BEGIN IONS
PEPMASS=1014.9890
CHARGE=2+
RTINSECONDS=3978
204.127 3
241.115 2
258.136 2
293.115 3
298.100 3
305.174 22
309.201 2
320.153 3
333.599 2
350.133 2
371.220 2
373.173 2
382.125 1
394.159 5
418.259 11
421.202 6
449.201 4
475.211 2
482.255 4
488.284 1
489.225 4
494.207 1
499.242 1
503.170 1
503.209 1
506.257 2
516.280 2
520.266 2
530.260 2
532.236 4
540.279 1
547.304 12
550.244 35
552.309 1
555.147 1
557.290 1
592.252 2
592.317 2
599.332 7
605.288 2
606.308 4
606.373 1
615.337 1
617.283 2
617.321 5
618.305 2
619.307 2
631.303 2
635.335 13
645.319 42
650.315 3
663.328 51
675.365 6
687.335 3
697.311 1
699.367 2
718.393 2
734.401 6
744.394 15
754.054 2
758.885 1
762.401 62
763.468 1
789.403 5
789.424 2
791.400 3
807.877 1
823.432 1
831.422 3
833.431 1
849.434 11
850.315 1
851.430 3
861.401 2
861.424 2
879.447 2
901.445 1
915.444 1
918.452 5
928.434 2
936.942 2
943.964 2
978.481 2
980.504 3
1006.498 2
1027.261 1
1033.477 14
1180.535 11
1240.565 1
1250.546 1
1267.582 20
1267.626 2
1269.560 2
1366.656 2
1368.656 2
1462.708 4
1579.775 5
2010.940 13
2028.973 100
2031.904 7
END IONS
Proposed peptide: GVYETLVSFDENQELTGK
Estimated confidence: 0.99
Competing matches: n/a
Intensity explained: 75%
Bond coverage: 14 of 17
Precursor neutral mass: 2027.963 Da
Residues whose order the peaks leave open: G1-V2, T16-K18
Fragment ions: y3 +TGK at 305.174, y4 +L at 418.259, y5 +E at 547.304, y6 +Q at 675.365, y7 +N at 789.403, y8 +E at 918.452, y9 +D at 1033.477, y10 +F at 1180.535, y11 +S at 1267.582, y12 +V at 1366.656, y16(2+) at 936.942, b3 +GVY at 320.153, b4 +E at 449.201, b5 +T at 550.244, b6 +L at 663.328, b7 +V at 762.401, b8 +S at 849.434, b11 +FDE at 1240.565, y11-NH3 at 1250.546, y13-NH3 at 1462.708, y16-NH3(2+) at 928.434, b5-H2O at 532.236, b6-H2O at 645.319, b7-H2O at 744.394, b8-H2O at 831.422, b9-H2O at 978.481, a6 at 635.335, a7 at 734.401, precursor at 2028.973, int(SFD) at 350.133, int(YET) at 394.159

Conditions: Digestion was done with trypsin.